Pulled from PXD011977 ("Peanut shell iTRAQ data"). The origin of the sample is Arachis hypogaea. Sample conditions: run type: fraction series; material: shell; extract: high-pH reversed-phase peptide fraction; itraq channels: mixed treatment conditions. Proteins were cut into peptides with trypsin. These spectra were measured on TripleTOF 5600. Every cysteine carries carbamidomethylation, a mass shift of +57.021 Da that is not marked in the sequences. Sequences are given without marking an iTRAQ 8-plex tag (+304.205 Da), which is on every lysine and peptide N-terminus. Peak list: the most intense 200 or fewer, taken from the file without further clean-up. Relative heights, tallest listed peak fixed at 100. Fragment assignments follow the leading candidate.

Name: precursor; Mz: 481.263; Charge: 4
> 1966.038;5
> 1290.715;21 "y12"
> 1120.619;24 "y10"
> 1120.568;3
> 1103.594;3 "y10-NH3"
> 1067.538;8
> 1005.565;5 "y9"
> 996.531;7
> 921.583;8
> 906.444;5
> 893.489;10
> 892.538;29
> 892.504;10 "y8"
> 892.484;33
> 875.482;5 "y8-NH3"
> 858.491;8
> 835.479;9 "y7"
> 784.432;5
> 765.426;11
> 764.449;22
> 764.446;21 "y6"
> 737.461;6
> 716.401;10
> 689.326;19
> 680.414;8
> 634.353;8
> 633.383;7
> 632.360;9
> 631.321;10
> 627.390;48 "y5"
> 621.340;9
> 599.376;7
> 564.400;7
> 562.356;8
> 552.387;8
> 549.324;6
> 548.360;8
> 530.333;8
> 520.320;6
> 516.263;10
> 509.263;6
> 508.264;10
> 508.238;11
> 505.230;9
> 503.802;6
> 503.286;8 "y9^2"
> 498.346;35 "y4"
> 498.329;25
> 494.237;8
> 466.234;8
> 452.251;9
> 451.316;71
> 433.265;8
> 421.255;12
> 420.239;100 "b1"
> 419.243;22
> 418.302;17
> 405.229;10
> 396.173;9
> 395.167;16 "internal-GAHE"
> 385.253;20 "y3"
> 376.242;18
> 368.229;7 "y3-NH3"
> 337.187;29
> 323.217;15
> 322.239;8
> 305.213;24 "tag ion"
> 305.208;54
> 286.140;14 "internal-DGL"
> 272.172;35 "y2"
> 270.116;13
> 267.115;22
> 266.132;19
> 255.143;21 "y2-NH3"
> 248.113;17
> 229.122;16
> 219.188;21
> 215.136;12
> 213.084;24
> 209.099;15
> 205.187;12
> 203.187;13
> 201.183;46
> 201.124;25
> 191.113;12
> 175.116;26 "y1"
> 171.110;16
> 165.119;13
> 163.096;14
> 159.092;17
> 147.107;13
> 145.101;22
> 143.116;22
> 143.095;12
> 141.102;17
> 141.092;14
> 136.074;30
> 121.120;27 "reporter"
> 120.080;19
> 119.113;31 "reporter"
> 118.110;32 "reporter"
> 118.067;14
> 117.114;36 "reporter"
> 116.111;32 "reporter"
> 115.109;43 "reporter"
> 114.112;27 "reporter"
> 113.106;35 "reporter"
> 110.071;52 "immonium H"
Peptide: DPDGLDIGAHEILPR (confidence 99%)
Modified residues: only the fixed ones | Calculated monoisotopic mass: 1921.0212 Da | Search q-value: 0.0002 | Order taken from the database: P2-D3, G4-L5